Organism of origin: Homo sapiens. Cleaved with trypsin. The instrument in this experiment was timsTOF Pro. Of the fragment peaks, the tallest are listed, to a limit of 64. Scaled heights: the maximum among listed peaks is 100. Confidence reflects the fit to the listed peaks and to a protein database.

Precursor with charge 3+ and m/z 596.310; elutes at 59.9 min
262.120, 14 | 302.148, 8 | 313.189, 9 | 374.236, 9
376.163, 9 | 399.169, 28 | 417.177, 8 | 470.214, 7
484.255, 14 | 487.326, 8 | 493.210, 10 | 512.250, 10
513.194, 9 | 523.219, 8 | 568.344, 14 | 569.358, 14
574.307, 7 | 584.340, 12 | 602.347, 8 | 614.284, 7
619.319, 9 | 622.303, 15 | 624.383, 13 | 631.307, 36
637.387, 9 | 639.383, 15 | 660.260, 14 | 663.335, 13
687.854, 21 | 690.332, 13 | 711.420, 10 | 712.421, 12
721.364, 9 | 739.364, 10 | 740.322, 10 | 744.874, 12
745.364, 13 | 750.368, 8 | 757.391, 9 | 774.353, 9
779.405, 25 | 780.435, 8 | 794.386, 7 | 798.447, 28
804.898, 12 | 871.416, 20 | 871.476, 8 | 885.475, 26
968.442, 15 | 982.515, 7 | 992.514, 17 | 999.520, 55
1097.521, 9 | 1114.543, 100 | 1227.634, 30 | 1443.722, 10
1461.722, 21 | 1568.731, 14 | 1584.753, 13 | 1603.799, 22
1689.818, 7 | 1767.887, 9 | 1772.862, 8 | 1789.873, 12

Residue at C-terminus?
K (lysine).

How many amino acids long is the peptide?
16 residues long.

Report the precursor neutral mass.
1785.908 Da; that is (m/z − 1.00728) times 3.

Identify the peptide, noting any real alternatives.
- ALNFNLDNSSSHLNLK (prob. 99%)

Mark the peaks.
| m/z | ion |
|---|---|
| 1114.54 | y(10) |
| 999.52 | y(9) |
| 1227.63 | y(11) |
| 798.45 | y(7) |
| 885.48 | y(8) |
| 624.38 | y(5) |
| 1584.75 | y(14)-H2O |
| 744.87 | y(13)²⁺ |
| 711.42 | y(6) |
| 376.16 | int(NFN) |
| 1097.52 | y(10)-NH3 |
| 374.24 | y(3) |
| 487.33 | y(4) |
| 780.44 | y(7)-H2O |

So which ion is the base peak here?
That's y(10) at m/z 1114.543, in other words the last 10 residues (DNSSSHLNLK), charge 1+.

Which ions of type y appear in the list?
y3, y4, y5, y6, y7, y8, y9, y10, y11 and y13.

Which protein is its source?
FSD1-like protein (FSD1L, Q9BXM9), residues 299 to 314.